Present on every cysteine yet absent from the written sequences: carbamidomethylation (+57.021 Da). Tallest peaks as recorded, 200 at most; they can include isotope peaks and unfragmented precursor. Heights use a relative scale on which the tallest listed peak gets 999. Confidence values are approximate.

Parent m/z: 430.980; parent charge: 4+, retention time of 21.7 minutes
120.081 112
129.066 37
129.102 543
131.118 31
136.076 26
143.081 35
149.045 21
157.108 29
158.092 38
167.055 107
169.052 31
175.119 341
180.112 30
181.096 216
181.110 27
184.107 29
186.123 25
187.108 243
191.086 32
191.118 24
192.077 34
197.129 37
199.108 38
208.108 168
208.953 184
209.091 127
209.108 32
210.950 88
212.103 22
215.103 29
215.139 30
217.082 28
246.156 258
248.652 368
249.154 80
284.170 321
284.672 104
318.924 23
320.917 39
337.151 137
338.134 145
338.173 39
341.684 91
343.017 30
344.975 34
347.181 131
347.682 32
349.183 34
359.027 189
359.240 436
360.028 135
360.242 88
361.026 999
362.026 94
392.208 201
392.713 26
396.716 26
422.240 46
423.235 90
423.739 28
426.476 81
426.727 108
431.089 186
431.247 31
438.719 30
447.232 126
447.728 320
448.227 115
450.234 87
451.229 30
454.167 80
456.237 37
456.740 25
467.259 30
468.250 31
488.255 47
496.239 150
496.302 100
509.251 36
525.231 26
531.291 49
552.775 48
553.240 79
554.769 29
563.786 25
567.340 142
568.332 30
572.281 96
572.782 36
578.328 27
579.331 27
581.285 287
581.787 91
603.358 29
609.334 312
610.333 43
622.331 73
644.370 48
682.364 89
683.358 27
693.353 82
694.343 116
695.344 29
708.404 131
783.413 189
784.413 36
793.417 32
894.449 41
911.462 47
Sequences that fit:
* QPELKDVQTDAHLAR [0.99]
PTMs: none
Elemental formula: C73H121N23O25
Theoretical neutral mass: 1719.8904 Da
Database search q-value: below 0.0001
Organism: Caulobacter vibrioides
Observed mass: 1719.891 Da
Residues whose order the peaks leave open: Q1-L4, K5-V7
Matched peaks:
157.108 → y(1)-H2O+
158.092 → y(1)-NH3+
175.119 → y(1)+
187.108 → internal DV-CO
208.108 → b(2)-H2O+
209.091 → b(2)-NH3+
209.108 → b(2)-H2O+ isotope
215.103 → internal DV
217.082 → internal TD
246.156 → y(2)+
248.652 → y(4)++
249.154 → y(4)++ isotope
284.170 → y(5)++
284.672 → y(5)++ isotope
337.151 → b(3)-H2O+
338.134 → b(3)-NH3+
341.684 → y(6)++
347.181 → b(6)-H2O++
347.682 → b(6)-H2O++ isotope
359.240 → y(3)+
360.242 → y(3)+ isotope
392.208 → y(7)++
392.713 → y(7)++ isotope
396.716 → b(7)-H2O++
426.476 → prec-H2O++++
426.727 → prec-NH3++++
447.232 → y(8)-H2O++
447.728 → y(8)-NH3++
448.227 → y(8)-NH3++ isotope
450.234 → b(4)-H2O+
456.237 → y(8)++
456.740 → y(8)++ isotope
468.250 → b(4)+
496.302 → y(4)+
554.769 → y(10)-NH3++
567.340 → y(5)+
578.328 → b(5)-H2O+
682.364 → y(6)+
693.353 → b(6)-H2O+
694.343 → b(6)-NH3+
695.344 → b(6)-NH3+ isotope
783.413 → y(7)+
784.413 → y(7)+ isotope
793.417 → b(7)-NH3+
894.449 → y(8)-NH3+
911.462 → y(8)+

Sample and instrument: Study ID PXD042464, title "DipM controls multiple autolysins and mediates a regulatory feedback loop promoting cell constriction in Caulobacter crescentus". The biological material was derived from Caulobacter vibrioides. Recorded for this sample: strain: NA1000 derivative; material: cells; extract: anti-FLAG co-immunoprecipitation after formaldehyde crosslinking. Protease: trypsin. Precursors were fragmented using HCD; instrument: Q Exactive Plus.